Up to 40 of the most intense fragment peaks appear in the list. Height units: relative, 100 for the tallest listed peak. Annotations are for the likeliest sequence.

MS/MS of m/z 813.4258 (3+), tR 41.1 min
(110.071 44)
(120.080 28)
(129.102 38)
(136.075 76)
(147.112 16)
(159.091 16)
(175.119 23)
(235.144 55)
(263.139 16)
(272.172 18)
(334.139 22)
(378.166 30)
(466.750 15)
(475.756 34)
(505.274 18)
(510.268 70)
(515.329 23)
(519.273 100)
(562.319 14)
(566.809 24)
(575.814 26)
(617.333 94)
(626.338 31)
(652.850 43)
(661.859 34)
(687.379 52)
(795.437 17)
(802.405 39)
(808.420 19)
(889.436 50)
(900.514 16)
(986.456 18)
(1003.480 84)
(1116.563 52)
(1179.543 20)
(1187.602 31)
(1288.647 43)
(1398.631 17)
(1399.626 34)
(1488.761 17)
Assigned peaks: 175.12 (y1), 515.33 (y4), 687.38 (y6), 802.41 (y7), 889.44 (y8), 1003.48 (y9), 1116.56 (y10), 1187.60 (y11), 1288.65 (y12), 1488.76 (y14), 475.76 (b8^2), 519.27 (b9^2), 575.81 (b10^2), 626.34 (b11^2), 661.86 (b12^2), 986.46 (y9-NH3), 795.44 (b7-H2O), 466.75 (b8-H2O^2), 510.27 (b9-H2O^2), 566.81 (b10-H2O^2), 617.33 (b11-H2O^2), 652.85 (b12-H2O^2), 110.07 (H immonium)
Candidates:
1. IRVDEVTHSITALNSN[+0.9840]GDVQIR (almost certain)
Elemental formula: C102H172N32O37; Mass error: -0.2 ppm; Matched intensity: 68%; Bond coverage: 11 of 21; Residues the ladder does not order: I1-H8, G17-D18, V19-I21

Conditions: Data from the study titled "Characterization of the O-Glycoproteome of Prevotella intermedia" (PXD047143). The sample was sourced from Prevotella intermedia ATCC 25611 = DSM 20706. Recorded for this sample: strain: ATCC 25611. Proteins were digested with trypsin. Instrument | Orbitrap Fusion Lumos.